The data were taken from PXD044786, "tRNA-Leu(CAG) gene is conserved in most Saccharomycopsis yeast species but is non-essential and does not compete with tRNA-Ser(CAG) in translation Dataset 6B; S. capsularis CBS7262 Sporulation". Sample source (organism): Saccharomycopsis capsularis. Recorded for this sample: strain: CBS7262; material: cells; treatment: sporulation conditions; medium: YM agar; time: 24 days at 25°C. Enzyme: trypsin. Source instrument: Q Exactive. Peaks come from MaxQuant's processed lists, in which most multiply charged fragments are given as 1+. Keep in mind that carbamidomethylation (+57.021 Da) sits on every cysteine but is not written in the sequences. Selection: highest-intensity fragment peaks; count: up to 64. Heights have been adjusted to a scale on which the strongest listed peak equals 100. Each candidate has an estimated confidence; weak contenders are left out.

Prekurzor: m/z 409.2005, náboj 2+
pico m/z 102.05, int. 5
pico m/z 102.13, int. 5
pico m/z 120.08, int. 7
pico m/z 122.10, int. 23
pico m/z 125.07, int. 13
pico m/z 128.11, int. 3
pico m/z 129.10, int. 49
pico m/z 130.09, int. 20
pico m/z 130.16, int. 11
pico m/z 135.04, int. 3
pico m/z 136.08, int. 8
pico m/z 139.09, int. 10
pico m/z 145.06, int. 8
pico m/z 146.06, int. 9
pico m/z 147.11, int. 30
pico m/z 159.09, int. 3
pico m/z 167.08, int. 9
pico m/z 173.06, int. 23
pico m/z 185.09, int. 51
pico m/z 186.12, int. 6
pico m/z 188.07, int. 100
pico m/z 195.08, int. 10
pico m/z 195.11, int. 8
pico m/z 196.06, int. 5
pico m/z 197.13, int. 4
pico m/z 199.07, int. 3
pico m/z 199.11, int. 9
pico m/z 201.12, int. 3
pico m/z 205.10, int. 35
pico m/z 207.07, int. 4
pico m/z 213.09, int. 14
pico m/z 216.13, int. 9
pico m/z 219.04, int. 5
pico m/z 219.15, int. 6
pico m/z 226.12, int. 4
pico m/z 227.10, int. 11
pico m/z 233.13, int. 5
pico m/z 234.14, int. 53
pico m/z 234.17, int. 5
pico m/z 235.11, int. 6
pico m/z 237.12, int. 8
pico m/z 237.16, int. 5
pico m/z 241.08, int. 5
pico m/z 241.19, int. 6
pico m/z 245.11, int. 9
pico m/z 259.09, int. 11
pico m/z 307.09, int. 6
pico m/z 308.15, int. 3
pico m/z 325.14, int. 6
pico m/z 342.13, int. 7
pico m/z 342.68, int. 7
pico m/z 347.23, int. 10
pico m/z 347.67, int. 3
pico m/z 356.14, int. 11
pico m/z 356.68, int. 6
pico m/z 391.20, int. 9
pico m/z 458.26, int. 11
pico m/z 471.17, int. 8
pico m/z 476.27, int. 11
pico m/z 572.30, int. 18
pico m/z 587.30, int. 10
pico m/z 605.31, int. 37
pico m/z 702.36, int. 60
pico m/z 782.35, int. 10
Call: DPEELSK 0.99
Error: -0.1 ppm
Observed mass: 816.386 Da
Order not shown by the fragments: none
Peak assignments: 102.05 -> immonium E; 129.10 -> y_1-H2O; 130.09 -> y_1-NH3; 147.11 -> y_1; 185.09 -> a_2; 195.08 -> b_2-H2O; 199.11 -> internal-PE-CO; 201.12 -> internal-LS; 213.09 -> b_2; 216.13 -> y_2-H2O; 227.10 -> internal-PE; 234.14 -> y_2; 241.08 -> internal-EE-H2O; 259.09 -> internal-EE; 342.13 -> b_3; 342.68 -> y_6-H2O²⁺; 347.23 -> y_3; 356.14 -> internal-PEE; 458.26 -> y_4-H2O; 471.17 -> b_4; 476.27 -> y_4; 587.30 -> y_5-H2O; 605.31 -> y_5; 702.36 -> y_6